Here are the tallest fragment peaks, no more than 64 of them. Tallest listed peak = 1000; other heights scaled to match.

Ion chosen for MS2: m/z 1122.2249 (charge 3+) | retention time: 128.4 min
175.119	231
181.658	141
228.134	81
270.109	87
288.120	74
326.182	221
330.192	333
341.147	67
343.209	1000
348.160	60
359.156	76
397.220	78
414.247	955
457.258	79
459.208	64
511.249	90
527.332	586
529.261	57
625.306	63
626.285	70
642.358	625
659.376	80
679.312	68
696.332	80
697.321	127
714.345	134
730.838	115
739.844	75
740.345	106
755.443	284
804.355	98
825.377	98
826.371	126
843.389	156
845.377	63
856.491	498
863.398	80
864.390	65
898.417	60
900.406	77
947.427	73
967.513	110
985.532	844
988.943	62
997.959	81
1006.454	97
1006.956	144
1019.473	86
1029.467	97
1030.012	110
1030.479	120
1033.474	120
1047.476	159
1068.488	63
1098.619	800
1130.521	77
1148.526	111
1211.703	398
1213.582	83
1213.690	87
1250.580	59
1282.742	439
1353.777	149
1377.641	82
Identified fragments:
175.119	y1
228.134	b3
270.109	ADT-H2O internal
288.120	ADT internal
326.182	y3-NH3
343.209	y3
348.160	TM[Oxidation]V internal
359.156	GATE internal
397.220	y4-NH3
414.247	y4
459.208	ETLD internal
511.249	b6-H2O
527.332	y5
529.261	b6
626.285	b7-NH3
642.358	y6
696.332	b8-H2O
697.321	b8-NH3
714.345	b8
755.443	y7
825.377	b9-H2O
843.389	b9
856.491	y8
900.406	b10
985.532	y9
1029.467	b11-H2O
1030.479	b11-H2O M+1
1047.476	b11
1098.619	y10
1130.521	b12-H2O
1148.526	b12
1211.703	y11
1282.742	y12
1353.777	y13
1377.641	b14
Peptide: GIGATENAEGFTTQTM[Oxidation]VADTAALIETLDIAPAR
Assignment confidence: 99%
Runners-up: n/a
Modifications: oxidation on M16
Molecular formula: C143H234N38O53S
Calculated monoisotopic mass: 3363.6504 Da
Share of listed intensity explained: 76%
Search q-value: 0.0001
Protein: Putative non-heme bromoperoxidase BpoC (bpoC, P9WNH1)
Residues whose order the peaks leave open: G1-G3, A4-E6, N7-A8, T13-Q14, T15-T20, P31-A32

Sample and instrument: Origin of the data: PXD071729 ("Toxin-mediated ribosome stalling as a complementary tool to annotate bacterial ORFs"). Material from Mycobacterium tuberculosis H37Rv was analysed. Cleaved with trypsin. Instrument used: Orbitrap Eclipse.